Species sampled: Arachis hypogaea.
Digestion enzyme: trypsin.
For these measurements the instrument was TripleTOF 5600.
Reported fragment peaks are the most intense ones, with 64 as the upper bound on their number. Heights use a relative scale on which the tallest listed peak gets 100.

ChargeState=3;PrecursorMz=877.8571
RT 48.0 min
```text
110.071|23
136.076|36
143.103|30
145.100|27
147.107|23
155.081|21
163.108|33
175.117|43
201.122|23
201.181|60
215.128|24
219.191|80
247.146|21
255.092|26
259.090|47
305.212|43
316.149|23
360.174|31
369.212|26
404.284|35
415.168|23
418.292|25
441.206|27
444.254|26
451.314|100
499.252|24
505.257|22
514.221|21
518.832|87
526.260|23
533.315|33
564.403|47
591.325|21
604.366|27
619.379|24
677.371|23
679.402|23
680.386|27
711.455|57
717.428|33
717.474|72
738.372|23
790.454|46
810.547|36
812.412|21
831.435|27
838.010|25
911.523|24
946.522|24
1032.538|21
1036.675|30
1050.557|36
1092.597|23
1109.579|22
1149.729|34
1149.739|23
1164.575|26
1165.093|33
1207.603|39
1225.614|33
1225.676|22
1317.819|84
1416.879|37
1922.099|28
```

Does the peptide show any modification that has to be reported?
Yes, it carries an iTRAQ 8-plex tag on the N-terminus, an iTRAQ 8-plex tag on K1 and an iTRAQ 8-plex tag on K15.

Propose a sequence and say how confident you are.
[iTRAQ8plex]-K[iTRAQ8plex]IGEIPAVEEFVFLK[iTRAQ8plex]
How sure: probable, 95%

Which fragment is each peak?
305.212	tag ion
451.314	y1
518.832	b4++
564.403	y2
810.547	y4
838.010	b10++
911.523	b11++
1036.675	b4
1149.739	b5
1317.819	b7
1416.879	b8

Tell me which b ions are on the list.
b4, b5, b7, b8, b10 and b11.

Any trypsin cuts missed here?
Total missed: 1 (after K1).

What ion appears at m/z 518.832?
m/z 518.832, ion b4++, the first 4 residues (KIGE), charge 2+.

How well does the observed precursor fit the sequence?
Against the calculated m/z of 877.8678, the error is -12.2 ppm.